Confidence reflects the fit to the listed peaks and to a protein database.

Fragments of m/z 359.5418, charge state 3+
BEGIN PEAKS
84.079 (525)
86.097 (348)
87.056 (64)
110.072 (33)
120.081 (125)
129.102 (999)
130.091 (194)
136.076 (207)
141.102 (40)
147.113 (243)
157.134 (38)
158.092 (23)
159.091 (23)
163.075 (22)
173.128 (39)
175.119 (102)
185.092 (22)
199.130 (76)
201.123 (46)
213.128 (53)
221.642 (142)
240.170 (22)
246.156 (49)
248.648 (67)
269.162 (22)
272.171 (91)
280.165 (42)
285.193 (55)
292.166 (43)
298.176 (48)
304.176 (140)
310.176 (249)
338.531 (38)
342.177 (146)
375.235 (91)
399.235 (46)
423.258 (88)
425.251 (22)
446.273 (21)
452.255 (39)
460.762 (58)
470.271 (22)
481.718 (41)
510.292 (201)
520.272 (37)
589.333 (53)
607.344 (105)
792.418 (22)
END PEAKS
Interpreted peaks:
86.097: imm. L/I
87.056: imm. N
129.102: a1
136.076: imm. Y
147.113: y1
173.128: SL-CO internal
185.092: PS internal
201.123: SL internal
280.165: PSL-H2O internal
285.193: b2
292.166: y2-H2O
298.176: PSL internal
304.176: y5 2+
310.176: y2
399.235: b3
423.258: y3
452.255: b4-H2O
460.762: y8 2+
470.271: b4
510.292: y4
589.333: y5-H2O
607.344: y5
792.418: y7
Proposed sequence: [Carbamidomethyl]-VKNAPSLYK
Estimated confidence: high
Other contenders: VK[Carbamidomethyl]NAPSLYK, very low
Too few site-determining ions to place the modification firmly.
Elemental formula: C49H81N13O14; Precursor mass error: +0.9 ppm; Cleavages seen: 8 of 8; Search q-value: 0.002; Residues the ladder does not order: none

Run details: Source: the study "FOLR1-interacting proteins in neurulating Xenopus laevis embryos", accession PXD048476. Organism: Xenopus laevis. The digestion used trypsin. Spectra were acquired on Q Exactive.